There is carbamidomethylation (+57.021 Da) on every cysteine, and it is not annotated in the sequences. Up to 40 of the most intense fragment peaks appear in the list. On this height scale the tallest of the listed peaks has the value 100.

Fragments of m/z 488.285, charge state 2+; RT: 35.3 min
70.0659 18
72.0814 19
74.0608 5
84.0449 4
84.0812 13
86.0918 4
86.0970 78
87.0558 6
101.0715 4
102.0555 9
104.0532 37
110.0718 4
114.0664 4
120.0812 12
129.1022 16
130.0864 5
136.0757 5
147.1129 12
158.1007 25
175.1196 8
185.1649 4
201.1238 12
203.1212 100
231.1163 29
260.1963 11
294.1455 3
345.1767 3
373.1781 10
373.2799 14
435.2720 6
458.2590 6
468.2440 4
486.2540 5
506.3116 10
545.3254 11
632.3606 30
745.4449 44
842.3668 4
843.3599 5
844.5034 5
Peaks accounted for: 147.1129 [y1 +K] | 260.1963 [y2 +L] | 373.2799 [y3 +L] | 545.3254 [y5 +GN[Deamidated]] | 632.3606 [y6 +S] | 745.4449 [y7 +I] | 844.5034 [y8 +V] | 231.1163 [b2 +MV] | 129.1022 [y1-H2O] | 130.0864 [y1-NH3] | 203.1212 [a2] | 201.1238 [internal IS] | 72.0814 [imm. V] | 84.0812 [imm. K-NH3] | 86.0970 [imm. L/I] | 104.0532 [imm. M]
Best match: MVISGN[Deamidated]LLK
Match probability: 90%
Calculated monoisotopic mass: 974.5471 Da
Intensity explained: 72%
Backbone bonds with an ion: 7 of 8
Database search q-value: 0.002
Observed mass: 974.555 Da

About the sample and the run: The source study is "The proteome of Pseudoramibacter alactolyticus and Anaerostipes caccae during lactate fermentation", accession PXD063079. Species listed for the study: Anaerostipes caccae and Pseudoramibacter alactolyticus. Conditions of this sample: material: cells; time: mid-exponential phase. The peptides come from proteins digested with trypsin. Instrument: Q Exactive (fragmentation by HCD).